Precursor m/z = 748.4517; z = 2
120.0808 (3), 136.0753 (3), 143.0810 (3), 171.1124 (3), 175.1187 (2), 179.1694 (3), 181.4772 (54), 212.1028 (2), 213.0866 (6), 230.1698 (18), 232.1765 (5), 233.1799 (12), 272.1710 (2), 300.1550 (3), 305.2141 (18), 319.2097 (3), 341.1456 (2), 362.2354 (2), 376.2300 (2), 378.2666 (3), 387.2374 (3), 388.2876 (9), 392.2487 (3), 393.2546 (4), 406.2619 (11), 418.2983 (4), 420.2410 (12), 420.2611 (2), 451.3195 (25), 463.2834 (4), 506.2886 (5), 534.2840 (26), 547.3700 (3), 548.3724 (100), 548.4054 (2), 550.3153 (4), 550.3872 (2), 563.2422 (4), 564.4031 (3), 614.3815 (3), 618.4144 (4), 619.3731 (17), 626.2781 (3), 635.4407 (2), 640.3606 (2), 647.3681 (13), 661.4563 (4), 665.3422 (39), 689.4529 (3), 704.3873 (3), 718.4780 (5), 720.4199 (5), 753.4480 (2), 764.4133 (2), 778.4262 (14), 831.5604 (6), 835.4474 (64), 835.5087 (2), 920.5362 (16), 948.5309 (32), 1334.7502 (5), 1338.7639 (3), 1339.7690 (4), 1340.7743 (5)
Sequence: (tmtpro)-TGSDLGIPK(tmtpro)
How sure: 99%
Mods: a TMTpro tag on the N-terminus and a TMTpro tag on K9; Theoretical neutral mass: 1494.8903 Da; Share of listed intensity explained: 55%; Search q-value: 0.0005; Taxon: Mus musculus; Measured neutral mass: 1494.889 Da; Order taken from the database: none
Assigned peaks: internal LG = 171.1124, tag ion = 305.2141, a1 = 378.2666, b1 = 406.2619, y1 = 451.3195, b2 = 463.2834, y2 = 548.3724, b3 = 550.3153, y3 = 661.4563, b4 = 665.3422, y4 = 718.4780, b5 = 778.4262, y5 = 831.5604, b6 = 835.4474, a7 = 920.5362, b7 = 948.5309

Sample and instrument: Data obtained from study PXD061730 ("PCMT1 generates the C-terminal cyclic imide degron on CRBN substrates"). Species in the dataset: Homo sapiens and Mus musculus. Sample conditions: run type: fraction series; material: hippocampus; tmt channels: wild type and Crbn knockout mice (4 each); fraction: 10. The digestion used trypsin. Which instrument and fragmentation? Orbitrap Eclipse and HCD.